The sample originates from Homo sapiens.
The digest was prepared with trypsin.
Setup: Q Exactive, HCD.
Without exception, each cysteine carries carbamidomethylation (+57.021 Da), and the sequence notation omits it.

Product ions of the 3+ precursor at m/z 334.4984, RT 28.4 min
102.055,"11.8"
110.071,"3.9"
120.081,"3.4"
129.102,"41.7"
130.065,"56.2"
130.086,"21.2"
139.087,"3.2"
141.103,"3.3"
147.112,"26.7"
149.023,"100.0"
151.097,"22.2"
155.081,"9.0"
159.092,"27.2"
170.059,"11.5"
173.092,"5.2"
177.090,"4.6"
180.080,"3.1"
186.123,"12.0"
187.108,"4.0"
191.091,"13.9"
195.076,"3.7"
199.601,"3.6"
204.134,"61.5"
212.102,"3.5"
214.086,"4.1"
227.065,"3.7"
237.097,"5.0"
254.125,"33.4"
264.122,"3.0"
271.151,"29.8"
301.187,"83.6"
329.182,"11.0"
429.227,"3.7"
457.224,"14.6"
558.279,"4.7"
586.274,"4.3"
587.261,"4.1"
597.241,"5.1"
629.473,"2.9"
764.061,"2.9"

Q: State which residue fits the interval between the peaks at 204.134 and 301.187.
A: The step is 97.053; proline (P) has residue mass 97.053 and matches it.

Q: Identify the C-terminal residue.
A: Lysine, i.e. K.

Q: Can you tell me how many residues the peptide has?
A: Residue count: 8.

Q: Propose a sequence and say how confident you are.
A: NRWEDPGK
Confidence: secure, 99%

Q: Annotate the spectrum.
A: 102.06 [imm(E)]; 129.10 [y1-18]; 130.09 [y1-17]; 147.11 [y1]; 151.10 [y3^2]; 155.08 [int(PG)]; 159.09 [imm(W)]; 186.12 [y2-18]; 187.11 [y2-17]; 204.13 [y2]; 254.13 [b2-17]; 271.15 [b2]; 301.19 [y3]; 558.28 [a4]; 586.27 [b4]; 587.26 [int(RWED)]

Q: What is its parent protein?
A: Complement C3 (C3, P01024), residues 1218 to 1225.